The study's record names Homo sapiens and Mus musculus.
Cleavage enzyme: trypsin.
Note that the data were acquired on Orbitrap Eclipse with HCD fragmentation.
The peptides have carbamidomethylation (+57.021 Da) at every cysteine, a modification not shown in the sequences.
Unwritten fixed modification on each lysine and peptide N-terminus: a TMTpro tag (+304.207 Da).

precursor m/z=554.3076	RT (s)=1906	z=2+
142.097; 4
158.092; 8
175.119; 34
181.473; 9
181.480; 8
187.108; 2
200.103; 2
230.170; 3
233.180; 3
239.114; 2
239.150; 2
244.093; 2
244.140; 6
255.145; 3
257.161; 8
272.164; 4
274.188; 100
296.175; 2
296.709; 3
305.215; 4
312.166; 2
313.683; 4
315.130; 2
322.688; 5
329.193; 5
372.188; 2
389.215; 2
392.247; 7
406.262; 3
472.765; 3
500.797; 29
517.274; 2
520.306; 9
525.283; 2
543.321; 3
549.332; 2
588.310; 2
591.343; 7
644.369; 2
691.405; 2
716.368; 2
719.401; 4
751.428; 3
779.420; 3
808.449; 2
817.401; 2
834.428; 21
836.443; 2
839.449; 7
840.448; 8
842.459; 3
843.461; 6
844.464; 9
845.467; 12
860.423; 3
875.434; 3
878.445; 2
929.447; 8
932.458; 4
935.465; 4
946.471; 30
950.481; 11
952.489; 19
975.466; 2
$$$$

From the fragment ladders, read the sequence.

The neutral mass is 1106.601 Da for the 2+ precursor at m/z 554.3076.

y-ion series, C-terminus onward, starting at 19.018 (water plus a proton):
y1 175.119: +156.101 = R
y2 274.188: +99.069 = V
y3 389.215: +115.027 = D
y4 517.274: +128.059 = Q
y5 588.310: +71.036 = A
y6 716.368: +128.058 = Q
How far from the last y ion to MH+? 391.24 = S with the terminal +304.21

Reading the b ions from the N-terminus, with a proton (1.007) as the start:
b1 392.247: +391.240 = S with the terminal +304.21
b2 520.306: +128.059 = Q
b3 591.343: +71.037 = A
b4 719.401: +128.058 = Q
b5 834.428: +115.027 = D
Last b ion to whole peptide (MH+, less water): 255.17 = possibly R + V (order not shown)

Answer: the peptide is SQAQDVR, with calculated mass 1106.600 Da.

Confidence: confident, 99%
Fragment annotation: 158.092 [y1-NH3], 175.119 [y1], 200.103 [int(QA)], 244.093 [int(QD)], 257.161 [y2-NH3], 274.188 [y2], 305.215 [whole tag], 315.130 [int(AQD)], 372.188 [y3-NH3], 389.215 [y3], 392.247 [b1], 517.274 [y4], 520.306 [b2], 588.310 [y5], 591.343 [b3], 691.405 [a4], 716.368 [y6], 719.401 [b4], 817.401 [b5-NH3], 834.428 [b5]